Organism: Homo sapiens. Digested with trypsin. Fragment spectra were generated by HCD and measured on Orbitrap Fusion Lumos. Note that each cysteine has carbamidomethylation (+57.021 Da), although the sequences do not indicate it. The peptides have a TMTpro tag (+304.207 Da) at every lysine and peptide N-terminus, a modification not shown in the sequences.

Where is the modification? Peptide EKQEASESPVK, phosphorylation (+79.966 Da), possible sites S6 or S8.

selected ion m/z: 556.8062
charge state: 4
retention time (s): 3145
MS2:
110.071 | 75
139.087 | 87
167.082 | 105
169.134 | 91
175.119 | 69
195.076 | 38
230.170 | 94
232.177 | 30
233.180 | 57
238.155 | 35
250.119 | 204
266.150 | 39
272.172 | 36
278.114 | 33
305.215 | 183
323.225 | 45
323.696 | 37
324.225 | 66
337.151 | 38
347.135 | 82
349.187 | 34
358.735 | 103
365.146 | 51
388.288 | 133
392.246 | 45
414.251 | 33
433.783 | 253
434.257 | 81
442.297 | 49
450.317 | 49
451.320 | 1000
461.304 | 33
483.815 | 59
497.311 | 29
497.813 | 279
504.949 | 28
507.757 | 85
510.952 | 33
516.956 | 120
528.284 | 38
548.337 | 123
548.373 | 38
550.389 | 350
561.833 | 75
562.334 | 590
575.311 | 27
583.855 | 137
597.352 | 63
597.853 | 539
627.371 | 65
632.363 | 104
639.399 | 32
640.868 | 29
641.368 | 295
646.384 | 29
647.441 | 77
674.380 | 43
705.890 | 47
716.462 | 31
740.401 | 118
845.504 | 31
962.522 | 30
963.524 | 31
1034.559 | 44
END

With the modification on S8 there is a fit to b6(2+) at 641.368 and b7(2+) at 705.890; with it on S6 there is not. S8 is the modified position, so the peptide reads EKQEASES[Phospho]PVK.

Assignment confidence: 98%
Fragment assignments:
  451.320 y1
  550.389 y2
  647.441 y3
  324.225 y3(2+)
  434.257 b1
  433.783 b2(2+)
  497.813 b3(2+)
  562.334 b4(2+)
  597.853 b5(2+)
  641.368 b6(2+)
  705.890 b7(2+)
  716.462 y4-98
  358.735 y4-98(2+)
  845.504 y5-98
  632.363 b6-18(2+)
  740.401 b8-98(2+)
  305.215 intact tag